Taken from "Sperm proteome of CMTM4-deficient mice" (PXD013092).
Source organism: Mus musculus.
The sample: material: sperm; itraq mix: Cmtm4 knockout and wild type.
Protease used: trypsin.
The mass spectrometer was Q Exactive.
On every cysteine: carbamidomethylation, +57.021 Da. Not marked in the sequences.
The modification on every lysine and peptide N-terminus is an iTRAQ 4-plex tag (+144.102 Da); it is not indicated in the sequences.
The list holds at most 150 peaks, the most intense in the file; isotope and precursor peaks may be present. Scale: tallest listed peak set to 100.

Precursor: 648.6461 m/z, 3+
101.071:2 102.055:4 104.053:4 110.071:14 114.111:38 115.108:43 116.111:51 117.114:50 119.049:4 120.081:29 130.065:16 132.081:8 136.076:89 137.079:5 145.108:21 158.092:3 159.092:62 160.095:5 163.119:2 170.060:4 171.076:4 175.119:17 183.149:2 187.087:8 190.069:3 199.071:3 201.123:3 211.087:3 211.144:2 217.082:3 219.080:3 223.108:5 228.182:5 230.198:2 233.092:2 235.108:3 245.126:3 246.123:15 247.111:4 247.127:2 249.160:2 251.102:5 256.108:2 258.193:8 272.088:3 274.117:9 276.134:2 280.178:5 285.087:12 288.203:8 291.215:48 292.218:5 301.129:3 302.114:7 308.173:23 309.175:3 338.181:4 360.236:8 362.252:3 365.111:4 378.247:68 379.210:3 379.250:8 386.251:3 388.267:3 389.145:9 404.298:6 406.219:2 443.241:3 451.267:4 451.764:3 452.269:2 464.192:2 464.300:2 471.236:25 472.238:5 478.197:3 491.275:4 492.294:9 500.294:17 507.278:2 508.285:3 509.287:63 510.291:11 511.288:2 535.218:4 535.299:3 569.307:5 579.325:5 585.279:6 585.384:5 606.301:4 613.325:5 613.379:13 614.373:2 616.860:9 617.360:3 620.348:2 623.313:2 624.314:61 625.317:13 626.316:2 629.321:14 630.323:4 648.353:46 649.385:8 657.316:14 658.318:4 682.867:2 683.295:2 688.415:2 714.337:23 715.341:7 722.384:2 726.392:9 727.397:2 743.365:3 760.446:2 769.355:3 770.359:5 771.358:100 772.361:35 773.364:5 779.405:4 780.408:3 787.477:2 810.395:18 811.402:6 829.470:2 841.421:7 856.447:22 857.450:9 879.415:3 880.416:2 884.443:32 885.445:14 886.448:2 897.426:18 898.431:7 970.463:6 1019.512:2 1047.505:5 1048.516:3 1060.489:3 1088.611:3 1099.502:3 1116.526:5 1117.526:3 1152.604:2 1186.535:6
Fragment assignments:
104.053	immonium M
114.111	reporter
115.108	reporter
116.111	reporter
117.114	reporter
136.076	immonium Y
137.079	immonium Y isotope
145.108	cleaved tag
159.092	immonium W
160.095	immonium W isotope
219.080	int MS
223.108	int YS-CO
233.092	int YS-H2O
246.123	int SW-CO
247.127	int SW-CO isotope
251.102	int YS
256.108	int SW-H2O
274.117	int SW
280.178	a(1)+
291.215	y(1)+
292.218	y(1)+ isotope
301.129	int WGG
302.114	int WD
308.173	b(1)+
309.175	b(1)+ isotope
360.236	y(2)-H2O+
378.247	y(2)+
379.250	y(2)+ isotope
389.145	int SWD
443.241	a(2)+
464.192	int YWGG
471.236	b(2)+
472.238	b(2)+ isotope
491.275	y(3)-H2O+
509.287	y(3)+
510.291	y(3)+ isotope
606.301	y(4)-H2O+
624.314	y(4)+
625.317	y(4)+ isotope
626.316	y(4)+ 2nd isotope
629.321	a(3)+
630.323	a(3)+ isotope
657.316	b(3)+
658.318	b(3)+ isotope
714.337	b(4)+
715.341	b(4)+ isotope
743.365	a(5)+
771.358	b(5)+
772.361	b(5)+ isotope
773.364	b(5)+ 2nd isotope
810.395	y(5)+
811.402	y(5)+ isotope
856.447	a(6)+
857.450	a(6)+ isotope
879.415	y(6)-H2O+
880.416	y(6)-H2O+ isotope
884.443	b(6)+
885.445	b(6)+ isotope
886.448	b(6)+ 2nd isotope
897.426	y(6)+
898.431	y(6)+ isotope
1019.512	a(7)+
1047.505	b(7)+
1048.516	b(7)+ isotope
1060.489	y(7)+
1116.526	b(8)-H2O+
1117.526	b(8)-H2O+ isotope
Candidate: YYWGGLYSWDMSK, high
Modifications: only the fixed ones | Elemental formula: C88[13C]6H126N18[15N]2O23S | Theoretical neutral mass: 1942.9167 Da | Matched intensity: 72% | Bond coverage: 12 of 12 | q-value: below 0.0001 | Species: Mus musculus | Stretches of unproven order: none